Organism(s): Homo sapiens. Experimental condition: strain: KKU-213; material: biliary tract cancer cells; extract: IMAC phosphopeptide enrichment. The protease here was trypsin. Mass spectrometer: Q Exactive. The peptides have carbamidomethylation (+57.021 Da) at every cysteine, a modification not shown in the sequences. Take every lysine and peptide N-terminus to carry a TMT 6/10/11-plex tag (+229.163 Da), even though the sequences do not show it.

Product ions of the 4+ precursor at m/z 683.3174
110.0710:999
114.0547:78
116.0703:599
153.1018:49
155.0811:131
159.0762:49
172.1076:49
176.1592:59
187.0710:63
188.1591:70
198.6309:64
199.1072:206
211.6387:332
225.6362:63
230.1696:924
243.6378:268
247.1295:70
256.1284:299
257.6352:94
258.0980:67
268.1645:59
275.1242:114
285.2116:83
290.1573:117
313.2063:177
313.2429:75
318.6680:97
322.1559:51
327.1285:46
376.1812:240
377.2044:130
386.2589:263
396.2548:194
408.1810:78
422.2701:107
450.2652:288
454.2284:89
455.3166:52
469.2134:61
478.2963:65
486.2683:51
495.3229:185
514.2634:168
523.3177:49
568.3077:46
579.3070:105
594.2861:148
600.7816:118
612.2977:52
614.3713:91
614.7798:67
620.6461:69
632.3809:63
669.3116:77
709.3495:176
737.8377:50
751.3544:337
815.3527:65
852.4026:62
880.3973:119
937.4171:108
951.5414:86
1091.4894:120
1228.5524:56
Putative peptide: M(+15.99)HEGDEGPGHHHKPGLGEGT(+79.97)P - 0.90
Mods: oxidation on M1 and phosphorylation on T20
Elemental formula: C107[13C]8H175N32[15N]2O39PS
Calculated monoisotopic mass: 2729.2423 Da
Error: -0.7 ppm
Intensity explained: 56%
Bond coverage: 5 of 20
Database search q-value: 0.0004
Protein: Protein S100-A9 (S100A9, P06702)
Protein's organism: Homo sapiens
Observed mass: 2729.240 Da
Fragment assignments:
y1 116.0703
b1 377.2044
b2 514.2634
b2 2+ 257.6352
b3 2+ 322.1559
b5 815.3527
b5 2+ 408.1810
y2-H3PO4 199.1072
y3-H3PO4 256.1284
y7-H3PO4 612.2977
y8-H3PO4 709.3495
b2-CH4SO 450.2652
b3-CH4SO 579.3070
b5-CH4SO 751.3544
b6-CH4SO 880.3973
b7-CH4SO 937.4171
b9-CH4SO 1091.4894
b10-CH4SO 1228.5524
a2 486.2683
PGL internal 268.1645
PGLGE internal 454.2284
HHK internal 632.3809
imm H 110.0710
intact tag 230.1696